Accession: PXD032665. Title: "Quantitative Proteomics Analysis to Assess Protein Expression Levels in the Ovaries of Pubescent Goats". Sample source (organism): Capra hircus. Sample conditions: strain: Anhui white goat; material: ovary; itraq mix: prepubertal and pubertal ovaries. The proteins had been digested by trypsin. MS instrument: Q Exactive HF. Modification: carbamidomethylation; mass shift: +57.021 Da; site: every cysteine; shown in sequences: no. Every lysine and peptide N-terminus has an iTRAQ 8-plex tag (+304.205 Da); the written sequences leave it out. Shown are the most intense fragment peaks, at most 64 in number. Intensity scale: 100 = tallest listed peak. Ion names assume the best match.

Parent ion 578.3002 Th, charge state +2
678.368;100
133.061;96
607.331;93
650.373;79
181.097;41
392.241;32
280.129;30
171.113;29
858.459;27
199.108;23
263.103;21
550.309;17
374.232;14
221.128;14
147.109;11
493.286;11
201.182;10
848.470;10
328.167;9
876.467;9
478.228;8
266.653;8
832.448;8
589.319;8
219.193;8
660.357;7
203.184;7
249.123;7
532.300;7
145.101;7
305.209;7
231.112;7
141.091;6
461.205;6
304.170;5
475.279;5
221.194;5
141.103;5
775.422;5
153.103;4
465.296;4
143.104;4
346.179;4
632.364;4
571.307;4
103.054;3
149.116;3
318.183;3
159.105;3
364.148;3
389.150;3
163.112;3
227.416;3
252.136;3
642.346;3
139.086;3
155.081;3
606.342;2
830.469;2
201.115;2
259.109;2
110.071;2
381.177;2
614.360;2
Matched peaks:
133.061,y1
171.113,int(PT-CO)
181.097,int(PT-H2O)
199.108,int(PT)
221.128,int(TF-CO)
231.112,int(TF-H2O)
249.123,int(TF)
263.103,y2-NH3
280.129,y2
305.209,cleaved tag
364.148,y3-NH3
381.177,y3
392.241,b1
461.205,y4-NH3
465.296,a2
475.279,b2-H2O
478.228,y4
493.286,b2
532.300,b3-H2O
550.309,b3
589.319,b4-H2O
607.331,b4
650.373,a5
660.357,b5-H2O
678.368,b5
775.422,b6
848.470,a7
858.459,b7-H2O
876.467,b7
Top hit: STGGAPTFN
Confidence: almost certain
Modified residues: only the fixed ones
Elemental formula: C43[13C]7H78N13[15N]O17
Calculated mass: 1154.5875 Da
Mass error: -1.4 ppm
Matched intensity: 81%
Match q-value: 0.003